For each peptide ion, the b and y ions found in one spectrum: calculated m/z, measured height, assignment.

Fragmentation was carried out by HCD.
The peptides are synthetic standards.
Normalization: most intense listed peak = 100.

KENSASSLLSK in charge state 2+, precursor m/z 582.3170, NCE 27
x:147.113 I:36 ion:y1
x:234.145 I:100 ion:y2
x:258.145 I:12 ion:b2
x:347.229 I:28 ion:y3
x:352.664 I:1 ion:b7^2+
x:372.188 I:8 ion:b3
x:409.206 I:6 ion:b8^2+
x:459.220 I:6 ion:b4
x:460.313 I:6 ion:y4
x:465.748 I:4 ion:b9^2+
x:509.264 I:11 ion:b10^2+
x:518.269 I:2 ion:y10^2+
x:530.257 I:8 ion:b5
x:547.345 I:10 ion:y5
x:617.289 I:4 ion:b6
x:634.377 I:28 ion:y6
x:704.321 I:9 ion:b7
x:705.414 I:20 ion:y7
x:792.446 I:28 ion:y8
x:817.405 I:39 ion:b8
x:906.489 I:96 ion:y9
x:930.489 I:52 ion:b9
x:1017.521 I:33 ion:b10
x:1035.532 I:99 ion:y10

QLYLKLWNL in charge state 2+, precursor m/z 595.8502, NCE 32
x:132.102 I:51 ion:y1
x:242.150 I:58 ion:b2
x:246.145 I:56 ion:y2
x:673.403 I:73 ion:y5
x:786.487 I:58 ion:y6
x:949.551 I:100 ion:y7

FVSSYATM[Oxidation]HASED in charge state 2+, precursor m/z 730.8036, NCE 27
x:247.144 I:60 ion:b2
x:263.087 I:6 ion:y2
x:334.176 I:12 ion:b3
x:558.215 I:9 ion:y5
x:705.251 I:8 ion:y6
x:806.299 I:19 ion:y7
x:877.336 I:37 ion:y8
x:1040.399 I:14 ion:y9
x:1111.488 I:8 ion:b10
x:1127.431 I:22 ion:y10
x:1198.520 I:8 ion:b11
x:1214.463 I:100 ion:y11

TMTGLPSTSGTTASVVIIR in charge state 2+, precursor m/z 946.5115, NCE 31
x:175.119 I:7 ion:y1
x:233.095 I:9 ion:b2
x:288.203 I:3 ion:y2
x:334.143 I:2 ion:b3
x:391.165 I:8 ion:b4
x:401.287 I:3 ion:y3
x:500.355 I:3 ion:y4
x:504.249 I:6 ion:b5
x:599.424 I:2 ion:y5
x:686.456 I:4 ion:y6
x:694.891 I:20 ion:y14^2+
x:757.493 I:4 ion:y7
x:858.541 I:5 ion:y8
x:959.588 I:3 ion:y9
x:1016.610 I:10 ion:y10
x:1103.642 I:11 ion:y11
x:1204.690 I:8 ion:y12
x:1291.722 I:8 ion:y13
x:1388.774 I:100 ion:y14
x:1558.880 I:3 ion:y16

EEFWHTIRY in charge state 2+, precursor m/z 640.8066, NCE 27
x:182.081 I:14 ion:y1
x:259.092 I:40 ion:b2
x:338.182 I:12 ion:y2
x:345.190 I:19 ion:y5^2+
x:406.161 I:22 ion:b3
x:438.230 I:24 ion:y6^2+
x:451.266 I:19 ion:y3
x:511.764 I:55 ion:y7^2+
x:550.270 I:31 ion:b8^2+
x:552.314 I:56 ion:y4
x:576.285 I:17 ion:y8^2+
x:592.240 I:8 ion:b4
x:689.373 I:100 ion:y5
x:729.299 I:13 ion:b5
x:875.452 I:54 ion:y6
x:1022.521 I:25 ion:y7